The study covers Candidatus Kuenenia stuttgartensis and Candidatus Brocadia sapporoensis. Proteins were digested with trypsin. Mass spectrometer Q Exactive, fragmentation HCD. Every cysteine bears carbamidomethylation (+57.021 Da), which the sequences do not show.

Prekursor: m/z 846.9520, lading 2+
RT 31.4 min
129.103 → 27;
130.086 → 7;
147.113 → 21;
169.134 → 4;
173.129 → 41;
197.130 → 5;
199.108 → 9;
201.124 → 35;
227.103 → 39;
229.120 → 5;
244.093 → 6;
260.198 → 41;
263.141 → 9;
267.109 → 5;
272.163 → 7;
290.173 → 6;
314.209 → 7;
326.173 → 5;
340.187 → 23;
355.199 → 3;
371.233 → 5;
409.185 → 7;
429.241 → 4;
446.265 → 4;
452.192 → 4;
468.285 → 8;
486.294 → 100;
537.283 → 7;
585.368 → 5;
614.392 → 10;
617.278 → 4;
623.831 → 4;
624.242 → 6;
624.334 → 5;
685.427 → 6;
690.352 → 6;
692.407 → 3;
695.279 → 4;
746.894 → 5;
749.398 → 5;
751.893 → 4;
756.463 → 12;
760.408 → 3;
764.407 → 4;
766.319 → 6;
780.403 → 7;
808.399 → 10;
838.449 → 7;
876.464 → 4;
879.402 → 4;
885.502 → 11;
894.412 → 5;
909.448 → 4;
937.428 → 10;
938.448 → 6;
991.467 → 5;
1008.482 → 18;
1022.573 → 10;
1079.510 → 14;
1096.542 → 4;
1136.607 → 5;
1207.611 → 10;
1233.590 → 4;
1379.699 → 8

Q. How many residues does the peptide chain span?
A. 15 residues.

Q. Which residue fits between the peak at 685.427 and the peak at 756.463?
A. Subtraction gives 71.036, which matches the residue mass of alanine (A) (71.037).

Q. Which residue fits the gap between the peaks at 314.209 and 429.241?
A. They sit 115.032 apart, and that matches aspartate (D) (residue mass 115.027).

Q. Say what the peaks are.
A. 129.103: y1-H2O, 130.086: y1-NH3, 147.113: y1, 173.129: a2, 199.108: int PE-CO, 201.124: b2, 227.103: int PE, 229.120: int ID, 244.093: int DQ, 260.198: y2, 267.109: int HE, 314.209: b3, 340.187: int PEI, 355.199: int KPE, 371.233: y3-H2O, 409.185: int HEAA, 429.241: b4, 452.192: int NHEA, 468.285: y4-H2O, 486.294: y4, 614.392: y5, 623.831: y11-H2O++, 624.334: y11-H2O++ iso1, 685.427: y6, 690.352: y12++, 746.894: y13++, 756.463: y7, 780.403: a7, 808.399: b7, 885.502: y8, 1008.482: b9, 1022.573: y9, 1079.510: b10, 1136.607: y10, 1207.611: b11, 1379.699: y12

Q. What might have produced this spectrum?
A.
* SLIDQNHEAAKPEIK	99%

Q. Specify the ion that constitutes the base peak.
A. That peak, m/z 486.294, is y4: the last 4 residues (PEIK), charge 1+.

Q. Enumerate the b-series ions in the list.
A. b2, b3, b4, b7, b9, b10 and b11.

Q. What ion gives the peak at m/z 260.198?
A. That peak, m/z 260.198, is y2: the last 2 residues (IK), charge 1+.